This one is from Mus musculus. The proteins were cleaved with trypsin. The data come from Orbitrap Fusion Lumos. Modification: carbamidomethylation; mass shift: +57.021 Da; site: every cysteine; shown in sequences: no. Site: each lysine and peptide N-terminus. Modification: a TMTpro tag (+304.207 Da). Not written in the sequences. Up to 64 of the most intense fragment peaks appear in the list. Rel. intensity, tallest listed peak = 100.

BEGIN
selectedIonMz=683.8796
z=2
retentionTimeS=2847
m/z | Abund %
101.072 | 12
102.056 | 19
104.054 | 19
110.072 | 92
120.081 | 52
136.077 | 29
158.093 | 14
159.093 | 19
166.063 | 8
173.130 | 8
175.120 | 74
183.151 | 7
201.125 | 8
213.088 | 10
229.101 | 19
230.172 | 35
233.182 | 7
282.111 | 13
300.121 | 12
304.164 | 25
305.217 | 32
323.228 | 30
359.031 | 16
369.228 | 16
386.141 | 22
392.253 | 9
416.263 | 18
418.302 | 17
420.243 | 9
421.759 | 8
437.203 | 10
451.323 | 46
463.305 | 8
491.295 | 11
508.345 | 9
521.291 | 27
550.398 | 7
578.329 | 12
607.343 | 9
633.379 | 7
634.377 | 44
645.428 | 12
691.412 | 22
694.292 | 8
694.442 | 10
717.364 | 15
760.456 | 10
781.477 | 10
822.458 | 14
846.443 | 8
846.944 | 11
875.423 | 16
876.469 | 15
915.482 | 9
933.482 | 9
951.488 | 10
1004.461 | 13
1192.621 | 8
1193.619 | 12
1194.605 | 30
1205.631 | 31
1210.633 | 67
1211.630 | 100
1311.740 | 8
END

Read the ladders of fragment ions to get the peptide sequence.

Precursor (2+) at m/z 683.8796: neutral mass 1365.745 Da.

From the C-terminus, the y series, with water plus one proton (19.018) as its origin:
y1 175.120: +156.102 = R
y3 416.263: +241.143 = tentatively L/I + Q, order unknown
y ion 876.469: +460.206 = a gap, left open
Taking the last y ion from MH+ leaves 490.28 = W with the terminal +304.21

b ions in order from the N-terminus, measured from a proton (1.007):
b1 491.295: +490.288 = W with the terminal +304.21
b2 578.329: +87.034 = S
b3 691.412: +113.083 = L/I
b4 822.458: +131.046 = M
b5 951.488: +129.030 = E
b7 1192.621: +241.133 = tentatively L/I + Q, order unknown
Going from the last b ion to the whole peptide (MH+ minus water): 156.12 = R

That gives WSLME<gap 241.133>R; these steps do not settle the rest. Mass does not tell L from I, so L stands for either.

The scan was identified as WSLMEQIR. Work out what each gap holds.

241.133: QI, 241.143 by calculation
The peptide's calculated mass is 1365.740 Da.

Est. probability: 0.95
Assigned peaks: y1+ at 175.12, y3+ at 416.26, y7+ at 876.47, b1+ at 491.30, b2+ at 578.33, b3+ at 691.41, b4+ at 822.46, b5+ at 951.49, b7+ at 1192.62, y1-NH3+ at 158.09, b5-H2O+ at 933.48, a1+ at 463.31, imm Q at 101.07, imm E at 102.06, imm M at 104.05, imm W at 159.09, whole tag at 305.22